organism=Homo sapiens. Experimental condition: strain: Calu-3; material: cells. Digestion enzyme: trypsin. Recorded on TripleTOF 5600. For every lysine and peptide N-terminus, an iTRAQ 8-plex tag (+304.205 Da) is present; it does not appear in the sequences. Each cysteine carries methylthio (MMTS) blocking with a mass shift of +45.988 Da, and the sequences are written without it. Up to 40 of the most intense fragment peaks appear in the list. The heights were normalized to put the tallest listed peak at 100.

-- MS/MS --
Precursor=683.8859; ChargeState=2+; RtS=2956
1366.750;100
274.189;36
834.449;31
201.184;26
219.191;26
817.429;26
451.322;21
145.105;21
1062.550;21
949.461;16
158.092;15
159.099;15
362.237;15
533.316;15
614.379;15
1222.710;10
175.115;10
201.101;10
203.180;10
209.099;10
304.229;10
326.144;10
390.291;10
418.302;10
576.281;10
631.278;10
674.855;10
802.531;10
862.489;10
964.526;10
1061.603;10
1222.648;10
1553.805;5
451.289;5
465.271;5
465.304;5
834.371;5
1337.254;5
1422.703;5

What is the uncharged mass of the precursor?
Result 1365.757 Da; calc: (m/z − 1.00728) × 2.

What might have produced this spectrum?
- LDNFLGEVR | fairly confident

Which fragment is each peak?
* 158.092 = y1-NH3
* 175.115 = y1
* 274.189 = y2
* 418.302 = b1
* 533.316 = b2
* 817.429 = y7-NH3
* 834.449 = y7
* 949.461 = y8
* 964.526 = b6
* 1366.750 = precursor

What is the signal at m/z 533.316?
The signal at m/z 533.316 is annotated b2: the first 2 residues (LD), charge 1+.

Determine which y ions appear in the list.
y1, y2, y7 and y8.